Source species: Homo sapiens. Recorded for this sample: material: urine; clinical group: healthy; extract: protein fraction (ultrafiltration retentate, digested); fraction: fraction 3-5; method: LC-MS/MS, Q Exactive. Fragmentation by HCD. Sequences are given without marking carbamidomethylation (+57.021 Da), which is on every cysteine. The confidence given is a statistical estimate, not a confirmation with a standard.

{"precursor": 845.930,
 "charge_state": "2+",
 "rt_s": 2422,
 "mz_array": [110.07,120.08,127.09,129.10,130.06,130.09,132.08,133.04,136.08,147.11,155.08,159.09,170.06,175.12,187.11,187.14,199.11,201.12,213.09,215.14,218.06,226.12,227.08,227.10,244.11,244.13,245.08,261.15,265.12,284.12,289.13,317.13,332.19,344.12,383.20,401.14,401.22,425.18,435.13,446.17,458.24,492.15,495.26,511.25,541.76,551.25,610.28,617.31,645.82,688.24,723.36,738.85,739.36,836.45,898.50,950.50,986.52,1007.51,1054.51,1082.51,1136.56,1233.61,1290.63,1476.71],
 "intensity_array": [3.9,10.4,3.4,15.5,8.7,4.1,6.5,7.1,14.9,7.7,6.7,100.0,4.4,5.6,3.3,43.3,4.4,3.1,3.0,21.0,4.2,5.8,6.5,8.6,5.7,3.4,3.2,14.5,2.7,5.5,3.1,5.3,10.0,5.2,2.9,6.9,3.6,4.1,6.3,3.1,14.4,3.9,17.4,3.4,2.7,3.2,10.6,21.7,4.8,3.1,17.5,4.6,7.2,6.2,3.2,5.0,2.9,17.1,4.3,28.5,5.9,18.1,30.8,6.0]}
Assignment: TLWGPEGNILDYANK 0.99
PTMs: none | Formula: C77H115N19O24 | Theoretical neutral mass: 1689.8362 Da | Intensity explained: 74% | Cleavages seen: 13 of 14 | Observed mass: 1689.845 Da
Annotation:
mz,ion
127.09,internal GP-CO
129.10,y1-H2O
130.09,y1-NH3
136.08,immonium Y
147.11,y1
155.08,internal GP
159.09,immonium W
187.14,a2
199.11,internal PE-CO
215.14,b2
227.10,internal PE
244.11,internal WG
244.13,y2-NH3
261.15,y2
284.12,internal GPE
332.19,y3
383.20,b3-H2O
401.22,b3
458.24,b4
495.26,y4
511.25,internal PEGNI
610.28,y5
617.31,y11++
645.82,y12++
723.36,y6
738.85,y13++
739.36,y13++ isotope
836.45,y7
950.50,y8
1007.51,y9
1136.56,y10
1233.61,y11
1290.63,y12
1476.71,y13